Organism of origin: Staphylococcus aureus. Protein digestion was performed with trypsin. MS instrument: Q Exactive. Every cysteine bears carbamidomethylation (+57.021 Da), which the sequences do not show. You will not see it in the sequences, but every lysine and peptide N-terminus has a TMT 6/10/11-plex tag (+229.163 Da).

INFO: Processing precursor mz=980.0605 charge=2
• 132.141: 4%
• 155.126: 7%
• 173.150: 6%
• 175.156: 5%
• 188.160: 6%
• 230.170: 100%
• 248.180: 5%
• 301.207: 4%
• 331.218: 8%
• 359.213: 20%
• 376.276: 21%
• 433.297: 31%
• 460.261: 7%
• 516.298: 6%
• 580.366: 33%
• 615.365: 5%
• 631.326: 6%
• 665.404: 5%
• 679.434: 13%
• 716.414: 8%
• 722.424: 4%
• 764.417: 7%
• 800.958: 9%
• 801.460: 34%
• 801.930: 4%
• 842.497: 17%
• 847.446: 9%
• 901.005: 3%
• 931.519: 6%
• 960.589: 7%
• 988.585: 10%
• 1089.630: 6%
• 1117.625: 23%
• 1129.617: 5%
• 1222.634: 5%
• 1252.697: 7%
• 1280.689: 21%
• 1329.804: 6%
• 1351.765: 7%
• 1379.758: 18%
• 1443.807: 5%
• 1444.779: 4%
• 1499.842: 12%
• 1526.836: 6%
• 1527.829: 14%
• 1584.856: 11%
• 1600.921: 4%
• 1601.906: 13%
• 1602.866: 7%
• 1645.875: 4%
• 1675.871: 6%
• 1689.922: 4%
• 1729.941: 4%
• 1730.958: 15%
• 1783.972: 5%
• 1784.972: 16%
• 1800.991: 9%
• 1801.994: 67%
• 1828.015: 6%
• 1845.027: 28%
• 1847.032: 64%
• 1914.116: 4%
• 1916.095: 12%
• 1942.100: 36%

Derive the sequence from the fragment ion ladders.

With m/z 980.0605 and charge 2+, the precursor has a neutral mass of 1958.106 Da.

The y ladder begins at 19.018 (water plus a proton) and is read from the C-terminus:
y1 376.276: +357.258 = K(+229.16)
y2 433.297: +57.021 = G
y3 580.366: +147.069 = F
y4 679.434: +99.068 = V
y5 842.497: +163.063 = Y
y(n) 1600.921: +758.424 = a gap of unknown composition
From: last y ion; to: whole peptide (MH+); difference: 358.19 = E with the terminal +229.16

b-ion ladder, read starting at the N-terminus, from a single proton (1.007):
b1 359.213: +358.206 = E with the terminal +229.16
b2 460.261: +101.048 = T
b4 631.326: +171.065 = a gap that may be G + N (this step gives no order)
b5 988.585: +357.259 = K(+229.16)
b6 1117.625: +129.040 = E
b7 1280.689: +163.064 = Y
b8 1379.758: +99.069 = V
b9 1526.836: +147.078 = F
The last b ion falls 414.27 short of MH+ minus water, which corresponds to a gap that may be G + K(+229.16) (this step gives no order)

Reading, N- to C-terminus: ET(171.065 Da)KEYVFGK (unresolved stretches are given as masses).

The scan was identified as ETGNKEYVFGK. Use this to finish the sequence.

171.065: GN, 171.064 by calculation
The whole peptide comes to 1958.108 Da, against 1958.106 measured.

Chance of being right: 99%
Fragment assignments: tag ion 230.170, a1 331.218, b1 359.213, y1 376.276, y2 433.297, b2 460.261, y3 580.366, b4 631.326, y4 679.434, NKEY internal 764.417, y10^2+ 800.958, y5 842.497, a5 960.589, b5 988.585, a6 1089.630, b6 1117.625, a7 1252.697, b7 1280.689, a8 1351.765, b8 1379.758, b9 1526.836, y10 1600.921